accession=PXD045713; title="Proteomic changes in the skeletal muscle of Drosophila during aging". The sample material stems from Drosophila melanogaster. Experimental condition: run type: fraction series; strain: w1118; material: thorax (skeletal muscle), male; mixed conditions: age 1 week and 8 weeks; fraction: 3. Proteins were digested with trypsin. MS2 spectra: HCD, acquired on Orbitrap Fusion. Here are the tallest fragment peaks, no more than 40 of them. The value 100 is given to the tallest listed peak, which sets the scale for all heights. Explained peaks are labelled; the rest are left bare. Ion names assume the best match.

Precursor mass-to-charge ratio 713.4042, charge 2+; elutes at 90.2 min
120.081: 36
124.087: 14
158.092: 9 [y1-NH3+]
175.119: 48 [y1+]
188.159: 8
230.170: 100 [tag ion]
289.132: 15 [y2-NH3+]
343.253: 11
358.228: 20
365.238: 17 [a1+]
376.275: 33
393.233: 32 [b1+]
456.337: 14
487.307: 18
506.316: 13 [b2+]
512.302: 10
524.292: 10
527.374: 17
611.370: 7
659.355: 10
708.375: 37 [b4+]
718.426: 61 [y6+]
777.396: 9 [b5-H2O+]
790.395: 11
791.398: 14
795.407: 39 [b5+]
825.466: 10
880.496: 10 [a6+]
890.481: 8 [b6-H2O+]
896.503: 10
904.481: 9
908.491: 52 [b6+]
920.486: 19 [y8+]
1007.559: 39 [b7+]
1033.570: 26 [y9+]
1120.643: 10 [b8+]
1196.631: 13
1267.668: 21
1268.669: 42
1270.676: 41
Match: [TMT6plex]-YLSDSLVIMR - 99%
PTMs: a TMT 6/10/11-plex tag on the N-terminus; Elemental formula: C61[13C]4H109N14[15N]O18S; Theoretical neutral mass: 1424.7900 Da; Mass error: +2.7 ppm; Matched intensity: 59%; Backbone bonds with an ion: 8 of 9; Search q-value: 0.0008; Taxon: Drosophila melanogaster; Neutral mass: 1424.794 Da; Order not shown by the fragments: S3-D4